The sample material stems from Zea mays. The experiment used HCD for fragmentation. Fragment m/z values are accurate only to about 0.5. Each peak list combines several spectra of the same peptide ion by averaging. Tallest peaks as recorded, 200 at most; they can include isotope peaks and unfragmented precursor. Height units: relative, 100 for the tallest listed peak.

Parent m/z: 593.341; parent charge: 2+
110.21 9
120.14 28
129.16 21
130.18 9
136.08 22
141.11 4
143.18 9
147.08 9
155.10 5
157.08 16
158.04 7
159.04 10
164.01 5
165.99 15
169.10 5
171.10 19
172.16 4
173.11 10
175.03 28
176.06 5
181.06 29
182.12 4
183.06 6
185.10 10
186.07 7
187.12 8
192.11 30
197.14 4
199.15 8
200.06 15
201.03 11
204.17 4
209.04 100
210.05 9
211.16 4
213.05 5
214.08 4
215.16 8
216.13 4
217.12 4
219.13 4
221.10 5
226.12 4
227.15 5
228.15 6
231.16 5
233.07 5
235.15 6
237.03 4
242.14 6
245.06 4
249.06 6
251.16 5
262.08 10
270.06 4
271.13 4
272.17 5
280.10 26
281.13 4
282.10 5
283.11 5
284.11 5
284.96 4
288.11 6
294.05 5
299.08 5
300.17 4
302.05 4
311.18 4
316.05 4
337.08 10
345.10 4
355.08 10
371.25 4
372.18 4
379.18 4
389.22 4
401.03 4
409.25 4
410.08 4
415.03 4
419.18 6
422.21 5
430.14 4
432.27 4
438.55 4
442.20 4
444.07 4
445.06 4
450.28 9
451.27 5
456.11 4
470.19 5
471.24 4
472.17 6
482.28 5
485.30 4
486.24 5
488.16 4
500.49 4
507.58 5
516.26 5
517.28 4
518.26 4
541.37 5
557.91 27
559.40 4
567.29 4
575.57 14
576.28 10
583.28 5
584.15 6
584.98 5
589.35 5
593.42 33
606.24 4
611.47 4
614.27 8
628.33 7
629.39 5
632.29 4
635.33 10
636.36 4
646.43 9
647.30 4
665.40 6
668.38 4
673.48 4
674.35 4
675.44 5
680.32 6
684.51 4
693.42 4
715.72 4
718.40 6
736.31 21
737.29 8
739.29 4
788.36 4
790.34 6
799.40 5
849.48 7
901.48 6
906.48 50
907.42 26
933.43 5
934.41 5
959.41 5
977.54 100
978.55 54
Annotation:
ion	m/z
y1	175.03
y2	288.11
y3	389.22
y5	635.33
y6	736.31
y7	849.48
y8	906.48
y9	977.54
y10^2+	557.91
b2	209.04
b3	280.10
b4	337.08
b5	450.28
y1-18	157.08
y2-17	271.13
y6-18	718.40
b3-18	262.08
b7-18	680.32
a2	181.06
immonium F	120.14
y5 iso1	636.36
y6 iso1	737.29
y8 iso1	907.42
y9 iso1	978.55
Proposed sequence: AHAGLTFVTLR (almost certain, 99%)
Theoretical neutral mass: 1184.6666 Da; Matched intensity: 43%; Backbone bonds with an ion: 9 of 10; Residues whose order the peaks leave open: F7-V8